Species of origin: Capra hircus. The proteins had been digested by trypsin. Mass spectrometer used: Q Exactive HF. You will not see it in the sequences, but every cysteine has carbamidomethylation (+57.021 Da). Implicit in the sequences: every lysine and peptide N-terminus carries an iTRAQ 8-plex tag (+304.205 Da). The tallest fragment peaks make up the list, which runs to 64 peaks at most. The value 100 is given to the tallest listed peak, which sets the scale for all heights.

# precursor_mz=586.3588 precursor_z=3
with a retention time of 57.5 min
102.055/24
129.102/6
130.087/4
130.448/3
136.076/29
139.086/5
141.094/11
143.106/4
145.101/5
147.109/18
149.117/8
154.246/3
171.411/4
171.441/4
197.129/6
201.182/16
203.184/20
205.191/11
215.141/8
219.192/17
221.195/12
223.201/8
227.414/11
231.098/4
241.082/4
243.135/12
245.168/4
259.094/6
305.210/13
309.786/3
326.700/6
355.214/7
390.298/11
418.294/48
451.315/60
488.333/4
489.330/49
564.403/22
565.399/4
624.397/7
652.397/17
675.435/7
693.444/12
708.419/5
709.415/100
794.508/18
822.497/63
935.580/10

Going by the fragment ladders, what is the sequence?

The precursor sits at m/z 586.3588 with charge 3+, so the neutral mass is 1756.055 Da.

From the C-terminus, the y series, with water plus one proton (19.018) as its origin:
y1 451.315: +432.297 = K(+304.21)
y2 564.403: +113.088 = L/I
y3 693.444: +129.041 = E
Gap between the last y ion and the whole peptide (MH+): 1063.62 = a stretch of undetermined residues

b series, N-terminal residue first, counted from a proton (1.007):
b1 418.294: +417.287 = L/I with the terminal +304.21
b2 489.330: +71.036 = A
b3 652.397: +163.067 = Y
b4 709.415: +57.018 = G
b5 822.497: +113.082 = L/I
b6 935.580: +113.083 = L/I

b 935.580 plus y 693.444 differs from the neutral mass plus two protons by 129.05 = E

The match is LAYGLLEELK (calculated mass 1756.060 Da). Caveat: nothing in these steps tells L from I.

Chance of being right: 99%
Explained peaks: immonium E 102.06 | immonium Y 136.08 | intact tag 305.21 | a1 390.30 | b1 418.29 | y1 451.32 | b2 489.33 | y2 564.40 | a3 624.40 | b3 652.40 | y3-H2O 675.44 | y3 693.44 | b4 709.42 | a5 794.51 | b5 822.50 | b6 935.58